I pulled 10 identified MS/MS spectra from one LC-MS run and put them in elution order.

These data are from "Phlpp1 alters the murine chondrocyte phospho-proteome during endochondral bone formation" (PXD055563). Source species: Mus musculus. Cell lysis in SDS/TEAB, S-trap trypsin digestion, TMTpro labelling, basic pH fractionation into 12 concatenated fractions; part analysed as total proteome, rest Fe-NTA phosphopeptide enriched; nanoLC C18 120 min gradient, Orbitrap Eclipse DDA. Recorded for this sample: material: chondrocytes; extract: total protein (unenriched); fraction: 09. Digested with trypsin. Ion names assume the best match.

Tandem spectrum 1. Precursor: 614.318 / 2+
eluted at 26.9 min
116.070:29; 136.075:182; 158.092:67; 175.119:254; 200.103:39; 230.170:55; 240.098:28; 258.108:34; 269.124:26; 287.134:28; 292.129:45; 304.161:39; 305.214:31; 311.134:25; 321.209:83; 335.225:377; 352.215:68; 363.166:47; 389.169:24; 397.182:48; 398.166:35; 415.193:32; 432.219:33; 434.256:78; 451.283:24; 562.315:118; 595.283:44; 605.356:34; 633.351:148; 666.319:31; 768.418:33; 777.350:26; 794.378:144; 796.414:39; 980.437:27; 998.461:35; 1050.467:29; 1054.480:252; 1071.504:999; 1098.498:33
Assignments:
175.119,y1
304.161,y2
432.219,y3
595.283,y4
666.319,y5
794.378,y6
434.256,b1
562.315,b2
633.351,b3
796.414,b4
158.092,y1-NH3
287.134,y2-NH3
415.193,y3-NH3
777.350,y6-NH3
605.356,a3
768.418,a4
363.166,int(QAY)
136.075,imm(Y)
305.214,cleaved tag
Peptide: [TMTpro]-EQAYQER
P(correct): 99%
Theoretical neutral mass: 1226.6216 Da
Neutral mass: 1226.621 Da

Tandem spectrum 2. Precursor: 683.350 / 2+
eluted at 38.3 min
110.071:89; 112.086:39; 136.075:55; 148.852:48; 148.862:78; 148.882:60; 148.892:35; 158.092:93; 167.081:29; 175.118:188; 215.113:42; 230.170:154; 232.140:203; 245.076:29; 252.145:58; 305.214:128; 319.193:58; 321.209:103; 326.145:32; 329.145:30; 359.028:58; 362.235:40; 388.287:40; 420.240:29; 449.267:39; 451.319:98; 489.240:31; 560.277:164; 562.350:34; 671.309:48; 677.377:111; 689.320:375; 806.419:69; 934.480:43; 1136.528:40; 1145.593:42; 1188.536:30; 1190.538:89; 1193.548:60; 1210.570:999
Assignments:
175.118,y1
232.140,y2
489.240,y5
560.277,y6
689.320,y7
362.235,b1
449.267,b2
562.350,b3
677.377,b4
806.419,b5
934.480,b7
158.092,y1-NH3
215.113,y2-NH3
671.309,y7-H2O
329.145,int(EAGA)
112.086,imm(R-NH3)
305.214,cleaved tag
Peptide: [TMTpro]-GSLDEAGAEGR
P(correct): 99%
Theoretical neutral mass: 1364.6857 Da
Neutral mass: 1364.685 Da

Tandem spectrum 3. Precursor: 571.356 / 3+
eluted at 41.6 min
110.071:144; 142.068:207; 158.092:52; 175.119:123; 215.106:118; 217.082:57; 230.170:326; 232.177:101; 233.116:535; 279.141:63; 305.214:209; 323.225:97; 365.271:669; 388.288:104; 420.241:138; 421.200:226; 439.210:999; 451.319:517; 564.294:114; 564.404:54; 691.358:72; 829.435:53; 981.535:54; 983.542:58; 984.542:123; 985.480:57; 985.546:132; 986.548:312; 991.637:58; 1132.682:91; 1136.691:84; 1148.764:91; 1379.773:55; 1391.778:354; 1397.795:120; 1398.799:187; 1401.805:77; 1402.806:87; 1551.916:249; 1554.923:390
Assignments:
451.319,y1
1148.764,y5
420.241,b1
564.294,b3
829.435,b6
305.214,cleaved tag
Peptide: [TMTpro]-DSGPPAK[TMTpro]K[TMTpro]
P(correct): 90%
Theoretical neutral mass: 1711.0450 Da
Neutral mass: 1711.046 Da

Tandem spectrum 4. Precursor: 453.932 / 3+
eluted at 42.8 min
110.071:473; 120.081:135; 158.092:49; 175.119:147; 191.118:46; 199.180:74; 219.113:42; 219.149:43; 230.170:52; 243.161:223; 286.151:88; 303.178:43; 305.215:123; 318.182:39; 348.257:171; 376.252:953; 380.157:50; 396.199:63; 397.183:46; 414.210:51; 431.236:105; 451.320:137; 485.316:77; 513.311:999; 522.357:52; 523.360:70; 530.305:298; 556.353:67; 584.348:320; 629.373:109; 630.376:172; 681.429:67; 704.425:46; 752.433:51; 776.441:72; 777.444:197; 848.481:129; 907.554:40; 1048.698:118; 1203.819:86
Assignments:
175.119,y1
303.178,y2
431.236,y3
530.305,y4
629.373,y5
776.441,y6
376.252,b1
513.311,b2
584.348,b3
158.092,y1-NH3
286.151,y2-NH3
414.210,y3-NH3
348.257,a1
485.316,a2
556.353,a3
191.118,int(AF-CO)
219.113,int(AF)
318.182,int(AFV)
110.071,imm(H)
120.081,imm(F)
305.215,cleaved tag
Peptide: [TMTpro]-AHAFVVQQR
P(correct): 99%
Theoretical neutral mass: 1358.7744 Da
Neutral mass: 1358.774 Da

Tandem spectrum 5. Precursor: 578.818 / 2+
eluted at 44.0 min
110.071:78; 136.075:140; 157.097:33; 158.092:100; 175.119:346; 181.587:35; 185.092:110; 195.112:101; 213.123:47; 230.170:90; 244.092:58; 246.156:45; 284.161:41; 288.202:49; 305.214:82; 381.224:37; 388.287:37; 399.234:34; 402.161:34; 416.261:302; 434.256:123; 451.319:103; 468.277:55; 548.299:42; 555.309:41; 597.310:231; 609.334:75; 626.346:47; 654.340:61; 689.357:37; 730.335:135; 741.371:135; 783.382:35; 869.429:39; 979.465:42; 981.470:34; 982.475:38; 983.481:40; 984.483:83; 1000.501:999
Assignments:
175.119,y1
288.202,y2
416.261,y3
689.357,y6
468.277,b1
555.309,b2
626.346,b3
741.371,b4
869.429,b5
158.092,y1-NH3
399.234,y3-NH3
402.161,int(SADQ)
136.075,imm(Y)
305.214,cleaved tag
Peptide: [TMTpro]-YSADQIR
P(correct): 99%
Theoretical neutral mass: 1155.6209 Da
Neutral mass: 1155.621 Da

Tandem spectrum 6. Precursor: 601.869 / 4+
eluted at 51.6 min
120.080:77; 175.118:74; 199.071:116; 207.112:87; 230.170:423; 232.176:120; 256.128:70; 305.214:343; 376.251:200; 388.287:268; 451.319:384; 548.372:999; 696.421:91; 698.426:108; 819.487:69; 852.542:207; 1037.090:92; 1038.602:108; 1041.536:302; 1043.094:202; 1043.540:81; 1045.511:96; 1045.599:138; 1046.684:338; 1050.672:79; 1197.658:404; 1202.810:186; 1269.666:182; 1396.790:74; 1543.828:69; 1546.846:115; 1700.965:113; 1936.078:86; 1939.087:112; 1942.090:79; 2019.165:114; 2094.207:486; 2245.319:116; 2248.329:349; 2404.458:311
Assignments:
451.319,y1
548.372,y2
852.542,b2
1197.658,b5
2404.458,parent
305.214,cleaved tag
Peptide: [TMTpro]-K[TMTpro]DTEDINK[TMTpro]PK[TMTpro]
P(correct): 90%
Theoretical neutral mass: 2403.4480 Da
Neutral mass: 2403.447 Da

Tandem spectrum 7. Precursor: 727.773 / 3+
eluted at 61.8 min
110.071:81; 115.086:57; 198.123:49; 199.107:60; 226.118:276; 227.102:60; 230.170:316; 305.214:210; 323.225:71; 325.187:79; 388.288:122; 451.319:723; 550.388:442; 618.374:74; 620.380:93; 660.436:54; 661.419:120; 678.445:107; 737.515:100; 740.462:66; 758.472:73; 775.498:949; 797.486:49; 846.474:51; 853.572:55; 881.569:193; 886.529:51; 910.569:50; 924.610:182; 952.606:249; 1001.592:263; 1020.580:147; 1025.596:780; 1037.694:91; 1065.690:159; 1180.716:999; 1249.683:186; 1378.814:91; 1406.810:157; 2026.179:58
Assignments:
451.319,y1
550.388,y2
678.445,y3
775.498,y4
1001.592,y6
737.515,b1
881.569,b3
952.606,b4
1065.690,b5
1180.716,b6
1406.810,b8
660.436,y3-H2O
661.419,y3-NH3
758.472,y4-NH3
886.529,y5-H2O
853.572,a3
924.610,a4
1037.694,a5
1378.814,a8
198.123,int(PQ-CO)
199.107,int(PE-CO)
226.118,int(PQ)
227.102,int(PE)
325.187,int(PQV)
305.214,cleaved tag
Peptide: [TMTpro]-K[TMTpro]GSALDPEPQVK[TMTpro]
P(correct): 99%
Theoretical neutral mass: 2180.2987 Da
Neutral mass: 2180.297 Da

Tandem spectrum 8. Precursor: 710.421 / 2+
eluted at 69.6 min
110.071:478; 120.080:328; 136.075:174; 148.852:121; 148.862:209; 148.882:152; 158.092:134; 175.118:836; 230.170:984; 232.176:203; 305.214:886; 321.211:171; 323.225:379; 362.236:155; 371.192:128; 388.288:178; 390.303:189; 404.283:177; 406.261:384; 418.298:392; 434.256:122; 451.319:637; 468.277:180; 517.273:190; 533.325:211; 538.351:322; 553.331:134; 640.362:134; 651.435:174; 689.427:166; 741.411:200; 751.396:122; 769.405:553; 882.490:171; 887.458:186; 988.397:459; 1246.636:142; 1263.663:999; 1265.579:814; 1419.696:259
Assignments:
451.319,y1
538.351,y2
651.435,y3
434.256,y5²⁺
406.261,b1
553.331,b2
640.362,b3
769.405,b4
882.490,b5
751.396,b4-H2O
741.411,a4
120.080,imm(F)
305.214,cleaved tag
Peptide: [TMTpro]-TFSEISK[TMTpro]
P(correct): 99%
Theoretical neutral mass: 1418.8266 Da
Neutral mass: 1418.827 Da

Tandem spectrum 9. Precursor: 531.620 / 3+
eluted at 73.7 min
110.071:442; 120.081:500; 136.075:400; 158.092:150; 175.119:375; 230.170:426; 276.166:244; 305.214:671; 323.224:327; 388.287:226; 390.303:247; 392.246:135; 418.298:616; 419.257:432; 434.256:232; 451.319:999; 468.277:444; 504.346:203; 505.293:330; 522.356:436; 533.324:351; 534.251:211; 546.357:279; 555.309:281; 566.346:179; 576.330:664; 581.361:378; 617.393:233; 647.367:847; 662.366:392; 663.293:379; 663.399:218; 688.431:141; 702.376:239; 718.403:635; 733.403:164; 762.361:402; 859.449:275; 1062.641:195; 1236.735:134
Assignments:
175.119,y1
276.166,y2
534.251,y4
663.293,y5
762.361,y6
434.256,b1
505.293,b2
576.330,b3
647.367,b4
718.403,b5
158.092,y1-NH3
305.214,cleaved tag
Peptide: [TMTpro]-EAAAALVEEETR
P(correct): 99%
Theoretical neutral mass: 1591.8378 Da
Neutral mass: 1591.838 Da

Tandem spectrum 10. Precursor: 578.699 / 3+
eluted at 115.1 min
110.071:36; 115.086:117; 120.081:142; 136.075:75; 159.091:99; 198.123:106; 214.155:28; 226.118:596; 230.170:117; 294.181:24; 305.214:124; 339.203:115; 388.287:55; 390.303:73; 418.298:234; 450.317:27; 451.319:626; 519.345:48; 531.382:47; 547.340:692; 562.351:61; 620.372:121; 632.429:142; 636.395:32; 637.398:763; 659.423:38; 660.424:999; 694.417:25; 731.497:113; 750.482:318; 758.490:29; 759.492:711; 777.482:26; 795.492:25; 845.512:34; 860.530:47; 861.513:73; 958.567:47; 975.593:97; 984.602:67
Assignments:
451.319,y1
637.398,y2
750.482,y3
975.593,y5
418.298,b1
547.340,b2
660.424,b3
759.492,b4
984.602,b6
620.372,y2-NH3
860.530,y4-H2O
861.513,y4-NH3
958.567,y5-NH3
390.303,a1
519.345,a2
632.429,a3
731.497,a4
198.123,int(PQ-CO)
226.118,int(PQ)
339.203,int(PQI)
159.091,imm(W)
305.214,cleaved tag
Peptide: [TMTpro]-LELVPQIWK[TMTpro]
P(correct): 99%
Theoretical neutral mass: 1733.0737 Da
Neutral mass: 1733.075 Da